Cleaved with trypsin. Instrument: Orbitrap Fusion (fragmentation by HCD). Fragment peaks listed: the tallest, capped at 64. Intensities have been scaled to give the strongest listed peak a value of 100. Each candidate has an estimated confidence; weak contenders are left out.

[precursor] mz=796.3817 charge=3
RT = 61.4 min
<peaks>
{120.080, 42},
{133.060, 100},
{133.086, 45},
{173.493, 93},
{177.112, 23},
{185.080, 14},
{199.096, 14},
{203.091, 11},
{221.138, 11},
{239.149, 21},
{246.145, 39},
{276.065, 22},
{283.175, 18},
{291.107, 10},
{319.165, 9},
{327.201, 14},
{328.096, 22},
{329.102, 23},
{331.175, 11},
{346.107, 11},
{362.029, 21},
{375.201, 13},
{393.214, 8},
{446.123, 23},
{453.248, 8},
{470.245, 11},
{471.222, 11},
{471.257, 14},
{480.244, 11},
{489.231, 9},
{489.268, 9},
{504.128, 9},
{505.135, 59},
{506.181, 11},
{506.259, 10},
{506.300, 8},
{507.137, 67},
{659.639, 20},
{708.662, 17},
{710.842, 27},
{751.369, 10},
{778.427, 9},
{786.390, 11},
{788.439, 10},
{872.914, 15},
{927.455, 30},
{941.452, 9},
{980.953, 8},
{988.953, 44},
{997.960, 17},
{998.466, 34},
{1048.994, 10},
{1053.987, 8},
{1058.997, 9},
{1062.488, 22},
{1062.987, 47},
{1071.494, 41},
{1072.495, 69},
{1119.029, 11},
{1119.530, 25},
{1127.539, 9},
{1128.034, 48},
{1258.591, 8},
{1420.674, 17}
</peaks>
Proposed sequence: TGWGPESVIAEM(ox)KVNEYSFLN - fairly high
Monoisotopic mass: 2386.1151 Da
Mass error: +3.4 ppm
Explained intensity: 40%
Bond coverage: 8 of 20
Measured neutral mass: 2386.123 Da
Termini: one end was not made by the enzyme
Fragment ions:
<peaks>
{120.080, 42} "Imm-F",
{133.060, 100} "y(1)",
{133.086, 45} "?",
{173.493, 93} "?",
{177.112, 23} "?",
{185.080, 14} "?",
{199.096, 14} "?",
{203.091, 11} "?",
{221.138, 11} "?",
{239.149, 21} "?",
{246.145, 39} "y(2)",
{276.065, 22} "?",
{283.175, 18} "?",
{291.107, 10} "?",
{319.165, 9} "?",
{327.201, 14} "?",
{328.096, 22} "?",
{329.102, 23} "?",
{331.175, 11} "?",
{346.107, 11} "?",
{362.029, 21} "?",
{375.201, 13} "y(3)-H2O",
{393.214, 8} "y(3)",
{446.123, 23} "?",
{453.248, 8} "?",
{470.245, 11} "?",
{471.222, 11} "?",
{471.257, 14} "internal KVNE",
{480.244, 11} "y(4)",
{489.231, 9} "?",
{489.268, 9} "?",
{504.128, 9} "?",
{505.135, 59} "?",
{506.181, 11} "?",
{506.259, 10} "?",
{506.300, 8} "?",
{507.137, 67} "?",
{659.639, 20} "?",
{708.662, 17} "?",
{710.842, 27} "?",
{751.369, 10} "b(14)^2+",
{778.427, 9} "?",
{786.390, 11} "?",
{788.439, 10} "?",
{872.914, 15} "b(16)^2+",
{927.455, 30} "b(9)",
{941.452, 9} "?",
{980.953, 8} "?",
{988.953, 44} "b(18)-H2O^2+",
{997.960, 17} "b(18)^2+",
{998.466, 34} "b(18)^2+ isotope",
{1048.994, 10} "?",
{1053.987, 8} "?",
{1058.997, 9} "?",
{1062.488, 22} "b(19)-H2O^2+",
{1062.987, 47} "b(19)-NH3^2+",
{1071.494, 41} "b(19)^2+",
{1072.495, 69} "?",
{1119.029, 11} "b(20)-H2O^2+",
{1119.530, 25} "b(20)-NH3^2+",
{1127.539, 9} "b(11)",
{1128.034, 48} "b(20)^2+",
{1258.591, 8} "?",
{1420.674, 17} "?"
</peaks>